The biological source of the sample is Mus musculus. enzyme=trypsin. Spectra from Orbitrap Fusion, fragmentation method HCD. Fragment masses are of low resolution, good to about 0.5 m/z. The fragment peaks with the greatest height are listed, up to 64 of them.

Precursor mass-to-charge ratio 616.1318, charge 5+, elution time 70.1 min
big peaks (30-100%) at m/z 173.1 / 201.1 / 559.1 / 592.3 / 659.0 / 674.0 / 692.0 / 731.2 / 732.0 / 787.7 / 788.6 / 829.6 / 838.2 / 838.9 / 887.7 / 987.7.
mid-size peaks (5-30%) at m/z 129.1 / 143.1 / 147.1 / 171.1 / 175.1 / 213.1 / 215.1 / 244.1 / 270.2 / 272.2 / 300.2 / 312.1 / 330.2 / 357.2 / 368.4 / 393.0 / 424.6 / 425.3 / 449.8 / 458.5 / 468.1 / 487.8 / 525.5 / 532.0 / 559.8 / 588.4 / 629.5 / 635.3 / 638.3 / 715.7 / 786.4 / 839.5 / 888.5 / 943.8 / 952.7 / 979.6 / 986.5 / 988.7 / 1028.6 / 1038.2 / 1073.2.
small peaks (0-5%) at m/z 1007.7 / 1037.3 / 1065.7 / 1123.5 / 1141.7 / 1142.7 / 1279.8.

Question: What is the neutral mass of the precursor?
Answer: 3075.623 Da, the result of (m/z minus 1.00728) times 5.

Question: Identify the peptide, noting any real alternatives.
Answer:
- SSSLESLQTAVAEVTLNGNIPFHRPRPR 0.99

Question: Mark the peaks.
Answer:
731.2 y12 2+
838.2 y14 2+
659.0 y17 3+
787.7 y13 2+
674.0 y11 2+
592.3 y15 3+
692.0 y18 3+
987.7 y17 2+
887.7 y15 2+
559.1 y14 3+
829.6 y22 3+
532.0 y8 2+
635.3 y16 3+
175.1 y1 or b2
715.7 y19 3+
525.5 y4
244.1 b3-H2O
147.1 a2
986.5 b10-H2O
272.2 y2
357.2 b4-H2O
1037.3 y18 2+
1123.5 y20 2+

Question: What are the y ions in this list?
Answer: y2, y4, y8, y11, y12, y13, y14, y15, y16, y17, y18, y19, y20 and y22.